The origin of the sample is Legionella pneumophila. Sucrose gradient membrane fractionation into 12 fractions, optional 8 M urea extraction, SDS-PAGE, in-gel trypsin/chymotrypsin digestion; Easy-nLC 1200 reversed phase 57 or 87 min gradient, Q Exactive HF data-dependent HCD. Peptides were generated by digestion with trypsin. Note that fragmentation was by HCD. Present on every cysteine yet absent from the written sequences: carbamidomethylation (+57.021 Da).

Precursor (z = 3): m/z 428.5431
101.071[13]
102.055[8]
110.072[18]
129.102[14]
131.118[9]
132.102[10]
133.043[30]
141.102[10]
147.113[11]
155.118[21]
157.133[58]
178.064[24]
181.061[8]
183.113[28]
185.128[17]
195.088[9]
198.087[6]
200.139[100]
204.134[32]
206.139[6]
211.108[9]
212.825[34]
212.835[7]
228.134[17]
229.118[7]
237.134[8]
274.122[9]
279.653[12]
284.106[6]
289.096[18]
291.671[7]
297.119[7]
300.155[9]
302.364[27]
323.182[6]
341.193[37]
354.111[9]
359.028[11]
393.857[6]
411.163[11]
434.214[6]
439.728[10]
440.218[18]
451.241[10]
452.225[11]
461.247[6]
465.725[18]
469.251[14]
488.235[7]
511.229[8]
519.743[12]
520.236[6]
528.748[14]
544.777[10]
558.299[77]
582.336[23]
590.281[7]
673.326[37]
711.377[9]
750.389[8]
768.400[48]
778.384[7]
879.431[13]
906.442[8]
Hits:
1) NLCQGEIQHGK: almost certain
Mods: only the fixed ones | Elemental formula: C52H86N18O18S | Calculated monoisotopic mass: 1282.6088 Da | Matched intensity: 47% | Bonds covered: 8 of 10 | Cleavage: one end was not made by the enzyme | Residues the ladder does not order: N1-L2, C3-Q4
Fragment ions: 101.071 (immonium Q) | 102.055 (immonium E) | 110.072 (immonium H) | 129.102 (y1-H2O) | 133.043 (immonium C(cam)) | 147.113 (y1) | 200.139 (a2) | 204.134 (y2) | 211.108 (b2-NH3) | 228.134 (b2) | 291.671 (y5++) | 300.155 (internal-GEI) | 323.182 (y3-H2O) | 341.193 (y3) | 439.728 (y8-H2O++) | 440.218 (y8-NH3++) | 451.241 (y4-H2O) | 452.225 (y4-NH3) | 469.251 (y4) | 519.743 (y9-H2O++) | 520.236 (y9-NH3++) | 528.748 (y9++) | 582.336 (y5) | 711.377 (y6) | 750.389 (y7-H2O) | 768.400 (y7) | 879.431 (y8-NH3)